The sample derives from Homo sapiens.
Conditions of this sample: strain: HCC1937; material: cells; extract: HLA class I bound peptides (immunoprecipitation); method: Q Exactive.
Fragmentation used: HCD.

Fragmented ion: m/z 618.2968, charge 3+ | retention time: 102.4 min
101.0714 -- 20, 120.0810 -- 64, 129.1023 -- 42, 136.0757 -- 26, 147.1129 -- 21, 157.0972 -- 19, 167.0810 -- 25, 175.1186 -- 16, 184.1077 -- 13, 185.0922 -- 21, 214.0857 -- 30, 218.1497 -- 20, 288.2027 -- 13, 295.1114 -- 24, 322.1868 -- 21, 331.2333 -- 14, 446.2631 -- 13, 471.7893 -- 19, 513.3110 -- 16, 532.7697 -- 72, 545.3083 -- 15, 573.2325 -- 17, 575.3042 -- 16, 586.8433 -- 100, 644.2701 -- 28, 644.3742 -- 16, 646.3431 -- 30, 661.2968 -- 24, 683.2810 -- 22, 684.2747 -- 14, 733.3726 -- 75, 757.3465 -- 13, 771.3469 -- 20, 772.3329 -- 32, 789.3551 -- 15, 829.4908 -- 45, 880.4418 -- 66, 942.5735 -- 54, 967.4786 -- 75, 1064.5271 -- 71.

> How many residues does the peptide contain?
The peptide is 17 residues long.

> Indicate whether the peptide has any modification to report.
The answer is no.

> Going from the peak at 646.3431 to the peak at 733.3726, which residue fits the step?
That is a gap of 87.0295, so it matches serine (S) (residue mass 87.0320).

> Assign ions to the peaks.
y1 at 147.1129; y2 at 218.1497; y3 at 331.2333; y4 at 446.2631; y5 at 575.3042; y6 at 646.3431; y7 at 733.3726; y8 at 880.4418; y9 at 967.4786; y10 at 1064.5271; y10^2+ at 532.7697; b6 at 661.2968; b7 at 789.3551; y1-H2O at 129.1023; b5-NH3 at 573.2325; b6-NH3 at 644.2701; b7-H2O at 771.3469; b7-NH3 at 772.3329; a1 at 101.0714; internal PS-CO at 157.0972; internal PS-H2O at 167.0810; internal PS at 185.0922; imm F at 120.0810

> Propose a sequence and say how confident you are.
#1 QMSKDAQPSFSAEDIAK (confident)

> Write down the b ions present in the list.
b6 and b7.

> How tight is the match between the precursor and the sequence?
Calculated m/z 618.2964 implies an error of +0.7 ppm.

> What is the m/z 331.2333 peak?
You are looking at y3 at m/z 331.2333, which corresponds to the last 3 residues (IAK), charge 1+.